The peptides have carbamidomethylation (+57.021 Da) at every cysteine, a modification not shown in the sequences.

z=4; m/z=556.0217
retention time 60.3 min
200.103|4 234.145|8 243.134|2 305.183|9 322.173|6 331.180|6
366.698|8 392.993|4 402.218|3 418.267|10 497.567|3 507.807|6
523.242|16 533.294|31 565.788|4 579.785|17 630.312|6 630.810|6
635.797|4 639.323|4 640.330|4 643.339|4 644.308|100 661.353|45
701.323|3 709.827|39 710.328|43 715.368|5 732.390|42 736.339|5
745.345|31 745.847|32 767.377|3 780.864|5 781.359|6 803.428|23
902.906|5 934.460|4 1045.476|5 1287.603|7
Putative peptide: KHELMQYDLEMAAQDLASK
Match probability: 0.99
Also possible: n/a
Formula: C95H153N25O32S2
Precursor error: +1.0 ppm
Explained intensity: 91%
Protein: Sorting nexin-4 (SNX4, O95219)
Protein positions: 320-338
Taxon: Homo sapiens
Precursor neutral mass: 2220.058 Da
Annotated peaks: 200.10 (internal AQ), 234.15 (y2), 243.13 (internal EL), 305.18 (y3), 322.17 (y6-18(2+)), 331.18 (y6(2+)), 366.70 (y7(2+)), 402.22 (y8(2+)), 418.27 (y4), 523.24 (b8(2+)), 533.29 (y5), 579.79 (b9(2+)), 635.80 (b10-17(2+)), 639.32 (b5), 643.34 (y6-18), 644.31 (b10(2+)), 661.35 (y6), 709.83 (b11(2+)), 710.33 (b11(2+) isotope), 715.37 (y7-17), 732.39 (y7), 736.34 (b12-18(2+)), 745.35 (b12(2+)), 745.85 (b12(2+) isotope), 780.86 (b13(2+)), 803.43 (y8), 934.46 (y9), 1045.48 (b8), 1287.60 (b10)

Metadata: Biological source: Homo sapiens. Protease: trypsin. MS/MS fragmentation: HCD.